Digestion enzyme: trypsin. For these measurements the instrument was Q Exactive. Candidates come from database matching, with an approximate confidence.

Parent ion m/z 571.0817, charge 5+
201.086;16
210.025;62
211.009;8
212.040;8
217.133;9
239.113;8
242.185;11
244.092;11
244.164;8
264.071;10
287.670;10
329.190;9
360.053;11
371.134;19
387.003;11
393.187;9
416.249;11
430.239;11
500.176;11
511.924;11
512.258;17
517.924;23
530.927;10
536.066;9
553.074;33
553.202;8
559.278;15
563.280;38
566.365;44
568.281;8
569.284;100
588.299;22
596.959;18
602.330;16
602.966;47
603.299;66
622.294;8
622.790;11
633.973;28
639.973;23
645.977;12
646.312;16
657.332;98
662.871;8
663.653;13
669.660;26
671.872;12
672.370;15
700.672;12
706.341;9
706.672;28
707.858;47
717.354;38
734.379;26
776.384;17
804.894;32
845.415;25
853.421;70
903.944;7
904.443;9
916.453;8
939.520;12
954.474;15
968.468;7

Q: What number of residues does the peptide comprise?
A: Residues: 25.

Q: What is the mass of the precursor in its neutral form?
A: 2850.372 Da, which is the difference m/z − 1.00728 multiplied by 5.

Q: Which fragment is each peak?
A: 329.190 = y(3) +PGR, 430.239 = y(4) +T, 559.278 = y(5) +E, 657.332 = y(11)(2+), 707.858 = y(12)(2+) +T, 776.384 = y(13)(2+) +H, 517.924 = y(13)(3+), 804.894 = y(14)(2+) +G, 853.421 = y(15)(2+) +P, 569.284 = y(15)(3+), 903.944 = y(16)(2+) +T, 602.966 = y(16)(3+), 968.468 = y(17)(2+) +E, 645.977 = y(17)(3+), 669.660 = y(18)(3+) +A, 242.185 = b(2) +KL, 416.249 = b(4) +SS, 602.330 = b(5) +W, 717.354 = b(6) +D, 845.415 = b(7) +Q, 916.453 = b(8) +A, 622.294 = b(11)(2+) +ETP, 201.086 = int(AE), 239.113 = int(HT), 244.092 = int(DQ), 393.187 = int(TPGH), 603.299 = y(16)(3+)+i, 622.790 = b(11)(2+)+i, 646.312 = y(17)(3+)+i, 904.443 = y(16)(2+)+i

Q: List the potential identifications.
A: KLSSWDQAETPGHTPSLRWDETPGR
Probability: 99%

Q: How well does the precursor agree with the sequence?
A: Against the calculated m/z of 571.0810, the error is +1.3 ppm.